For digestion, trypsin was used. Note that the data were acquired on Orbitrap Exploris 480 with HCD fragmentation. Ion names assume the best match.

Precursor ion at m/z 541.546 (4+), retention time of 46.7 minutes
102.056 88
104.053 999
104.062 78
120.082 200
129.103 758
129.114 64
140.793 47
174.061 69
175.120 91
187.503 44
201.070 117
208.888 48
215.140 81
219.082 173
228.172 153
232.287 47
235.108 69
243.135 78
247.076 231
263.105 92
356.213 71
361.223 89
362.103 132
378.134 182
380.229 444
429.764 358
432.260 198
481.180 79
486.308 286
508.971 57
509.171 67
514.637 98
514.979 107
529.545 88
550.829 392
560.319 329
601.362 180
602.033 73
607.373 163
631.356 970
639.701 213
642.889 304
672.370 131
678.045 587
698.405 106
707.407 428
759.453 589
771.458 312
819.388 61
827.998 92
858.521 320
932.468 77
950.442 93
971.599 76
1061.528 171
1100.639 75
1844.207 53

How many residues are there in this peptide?
Residues: 19.

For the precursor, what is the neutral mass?
Neutral mass: 2162.155 Da; formula: (m/z − 1.00728) × 4.

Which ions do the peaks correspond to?
102.06 (Imm-E); 104.05 (Imm-M); 120.08 (Imm-F); 129.11 (Imm-R); 175.12 (y1); 215.14 (internal-LE-CO); 219.08 (a2); 228.17 (internal-VK); 235.11 (internal-DF-CO); 243.14 (internal-LE); 247.08 (b2); 263.11 (internal-DF); 361.22 (y3); 362.10 (b3); 378.13 (internal-DDF); 380.23 (y7++); 429.76 (y8++); 432.26 (y4); 481.18 (a4); 486.31 (y9++); 509.17 (b4); 514.64 (y14+++); 550.83 (y10++); 560.32 (y5); 601.36 (y16+++); 607.37 (y11++); 631.36 (y6); 639.70 (y17+++); 642.89 (y12++); 678.05 (y18+++); 698.41 (y13-H2O++); 707.41 (y13++); 759.45 (y7); 771.46 (y14++); 828.00 (y15++); 858.52 (y8); 950.44 (b8); 971.60 (y9); 1100.64 (y10)

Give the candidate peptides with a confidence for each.
1. MDDFLKEALEIVKAQASVR (0.99)

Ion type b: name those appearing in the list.
b2, b3, b4 and b8.

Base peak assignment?
The ion observed at m/z 104.053 is Imm-M. It represents the immonium ion of methionine.

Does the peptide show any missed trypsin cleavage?
Cleavage was missed after K6 and K13, for a total of 2.

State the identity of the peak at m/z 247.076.
Peak m/z 247.076 -> b2: the first 2 residues (MD), charge 1+.